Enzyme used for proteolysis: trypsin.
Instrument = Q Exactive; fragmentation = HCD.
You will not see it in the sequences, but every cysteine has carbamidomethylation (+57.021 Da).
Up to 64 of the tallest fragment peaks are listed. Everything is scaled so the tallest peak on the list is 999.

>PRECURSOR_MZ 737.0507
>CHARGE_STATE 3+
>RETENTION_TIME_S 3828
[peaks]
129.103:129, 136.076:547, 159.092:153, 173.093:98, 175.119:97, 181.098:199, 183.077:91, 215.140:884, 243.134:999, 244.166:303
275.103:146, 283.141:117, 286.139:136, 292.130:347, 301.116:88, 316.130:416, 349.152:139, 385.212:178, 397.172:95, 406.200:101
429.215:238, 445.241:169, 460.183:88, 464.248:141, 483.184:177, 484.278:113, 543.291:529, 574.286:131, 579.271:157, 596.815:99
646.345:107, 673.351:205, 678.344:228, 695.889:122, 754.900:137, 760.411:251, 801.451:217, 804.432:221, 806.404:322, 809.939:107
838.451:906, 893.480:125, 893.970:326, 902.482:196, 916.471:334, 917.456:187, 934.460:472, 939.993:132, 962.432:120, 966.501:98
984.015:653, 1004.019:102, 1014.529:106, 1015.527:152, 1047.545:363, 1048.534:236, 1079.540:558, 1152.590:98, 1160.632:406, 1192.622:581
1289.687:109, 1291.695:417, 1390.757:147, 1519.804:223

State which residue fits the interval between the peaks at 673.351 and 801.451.
The match is lysine (K): gap 128.100, residue mass 128.095.

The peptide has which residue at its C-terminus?
K, lysine.

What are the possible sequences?
IEYQGVEVVLYDKVESNPK, 99%

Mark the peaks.
b2 243.134; y15++ 838.451; a2 215.140; y17++ 984.015; y10 1192.622; y9 1079.540; Y immonium 136.076; y11 1291.695; internal YQ 292.130; y8 916.471; y16-NH3++ 893.970; y2 244.166; y13++ 760.411; y18++ 1048.534; y13 1519.804; y7 801.451; y6 673.351; y16++ 902.482; internal GVEV 385.212; y4 445.241; y12 1390.757; internal YQG 349.152; internal GVE 286.139; y5 574.286; y1-H2O 129.103; y16-H2O++ 893.480; y12++ 695.889; y11++ 646.345; y14++ 809.939; b3 406.200; y10++ 596.815

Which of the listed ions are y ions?
y2, y4, y5, y6, y7, y8, y9, y10, y11, y12, y13, y14, y15, y16, y17 and y18.

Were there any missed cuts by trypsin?
1 left uncut: after K13.

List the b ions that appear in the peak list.
b2 and b3.